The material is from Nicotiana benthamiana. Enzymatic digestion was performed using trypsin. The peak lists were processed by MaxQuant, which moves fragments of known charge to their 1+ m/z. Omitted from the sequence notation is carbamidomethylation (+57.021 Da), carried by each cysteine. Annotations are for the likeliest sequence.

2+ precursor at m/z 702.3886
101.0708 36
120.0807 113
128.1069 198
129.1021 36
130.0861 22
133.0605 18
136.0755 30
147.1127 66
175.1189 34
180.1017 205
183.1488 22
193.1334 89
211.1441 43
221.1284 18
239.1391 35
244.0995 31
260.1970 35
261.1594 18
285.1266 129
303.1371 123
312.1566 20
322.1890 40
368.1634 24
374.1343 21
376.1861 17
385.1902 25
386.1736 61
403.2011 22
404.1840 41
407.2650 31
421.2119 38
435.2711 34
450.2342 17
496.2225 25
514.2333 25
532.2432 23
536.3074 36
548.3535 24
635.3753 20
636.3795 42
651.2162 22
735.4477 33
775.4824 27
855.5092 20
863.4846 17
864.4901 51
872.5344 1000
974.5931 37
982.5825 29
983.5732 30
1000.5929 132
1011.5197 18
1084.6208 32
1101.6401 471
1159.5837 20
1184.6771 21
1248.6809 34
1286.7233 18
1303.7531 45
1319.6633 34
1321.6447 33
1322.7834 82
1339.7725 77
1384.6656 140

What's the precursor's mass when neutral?
1402.763 Da, the result of (m/z minus 1.00728) times 2.

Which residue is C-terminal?
Arginine [R].

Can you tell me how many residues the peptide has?
Peptide length = 11 residues.

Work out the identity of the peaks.
872.5344 → y7
1101.6401 → y9
128.1069 → a1
1000.5929 → y8
285.1266 → b2-H2O
303.1371 → b2
120.0807 → imm. F
386.1736 → b3-H2O
211.1441 → int(PI)
404.1840 → b3
322.1890 → y2
101.0708 → imm. Q
239.1391 → b2-CH4SO
175.1189 → y1
1248.6809 → y10
435.2711 → y3
1084.6208 → y9-NH3
983.5732 → y8-NH3
775.4824 → y6
514.2333 → b4-H2O
548.3535 → y4
532.2432 → b4
183.1488 → int(PI-CO)
1184.6771 → y10-CH4SO
855.5092 → y7-NH3
261.1594 → int(IF)
376.1861 → a3

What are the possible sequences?
(ac)-IM(ox)TQPINLIFR
Match confidence: strong, 85%

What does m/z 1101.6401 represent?
You are looking at y9 at m/z 1101.6401, which corresponds to the last 9 residues (TQPINLIFR), charge 1+.